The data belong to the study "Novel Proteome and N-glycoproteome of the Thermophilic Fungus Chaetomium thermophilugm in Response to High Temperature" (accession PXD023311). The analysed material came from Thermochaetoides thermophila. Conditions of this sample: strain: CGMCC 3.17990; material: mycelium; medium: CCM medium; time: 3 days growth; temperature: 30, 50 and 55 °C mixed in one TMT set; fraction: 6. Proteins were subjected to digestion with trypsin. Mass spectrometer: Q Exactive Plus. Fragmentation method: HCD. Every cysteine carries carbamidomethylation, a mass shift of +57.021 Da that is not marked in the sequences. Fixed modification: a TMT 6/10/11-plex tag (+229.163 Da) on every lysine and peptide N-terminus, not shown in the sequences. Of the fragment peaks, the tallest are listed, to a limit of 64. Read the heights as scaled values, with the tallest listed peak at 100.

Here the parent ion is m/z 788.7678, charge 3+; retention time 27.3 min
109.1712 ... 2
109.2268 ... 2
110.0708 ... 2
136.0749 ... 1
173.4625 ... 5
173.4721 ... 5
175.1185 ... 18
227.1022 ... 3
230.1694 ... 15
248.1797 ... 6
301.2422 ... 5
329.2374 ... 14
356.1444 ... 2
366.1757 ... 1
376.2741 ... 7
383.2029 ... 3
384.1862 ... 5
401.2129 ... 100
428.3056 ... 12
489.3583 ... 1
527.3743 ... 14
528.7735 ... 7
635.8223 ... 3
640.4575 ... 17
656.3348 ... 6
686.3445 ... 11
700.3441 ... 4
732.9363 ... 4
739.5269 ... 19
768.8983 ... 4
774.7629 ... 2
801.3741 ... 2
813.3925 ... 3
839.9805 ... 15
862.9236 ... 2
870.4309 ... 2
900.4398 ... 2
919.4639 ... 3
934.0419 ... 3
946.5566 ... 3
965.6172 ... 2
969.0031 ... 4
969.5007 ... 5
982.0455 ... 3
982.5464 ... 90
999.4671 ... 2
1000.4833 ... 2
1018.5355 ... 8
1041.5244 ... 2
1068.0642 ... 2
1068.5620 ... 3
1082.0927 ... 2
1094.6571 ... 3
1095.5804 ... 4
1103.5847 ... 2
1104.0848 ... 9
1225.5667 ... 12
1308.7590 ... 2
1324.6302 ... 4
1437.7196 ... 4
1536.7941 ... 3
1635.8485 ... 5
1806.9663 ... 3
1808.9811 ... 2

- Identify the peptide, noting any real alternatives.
  VVVIVPEEVDRVDLGDPER, firm, 99%

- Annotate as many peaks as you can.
  175.1185 is y1+; 227.1022 is internal PE; 230.1694 is cleaved tag; 301.2422 is a1+; 329.2374 is b1+; 356.1444 is internal PEE; 383.2029 is y3-H2O+; 384.1862 is y3-NH3+; 401.2129 is y3+; 428.3056 is b2+; 527.3743 is b3+; 528.7735 is y9++; 635.8223 is y11++; 640.4575 is b4+; 686.3445 is y6+; 700.3441 is y12++; 732.9363 is b11++; 739.5269 is b5+; 801.3741 is y7+; 813.3925 is y14++; 839.9805 is b13++; 862.9236 is y15++; 900.4398 is y8+; 919.4639 is y16++; 965.6172 is b7+; 969.0031 is y17++; 969.5007 is y17++ M+1; 982.5464 is b16++; 1018.5355 is y18++; 1094.6571 is b8+; 1308.7590 is b10+

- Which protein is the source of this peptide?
  Pyridoxamine 5'-phosphate oxidase Alr4036 family FMN-binding domain-containing protein (CTHT_0030110, G0S3P3, Chaetomium thermophilum), residues 253 to 271.

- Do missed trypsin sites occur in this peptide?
  Uncut after R11; total 1.

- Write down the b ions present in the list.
  b1, b2, b3, b4, b5, b7, b8, b10, b11, b13 and b16.

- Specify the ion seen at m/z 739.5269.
  For m/z 739.5269, the assignment is b5+: the first 5 residues (VVVIV), charge 1+.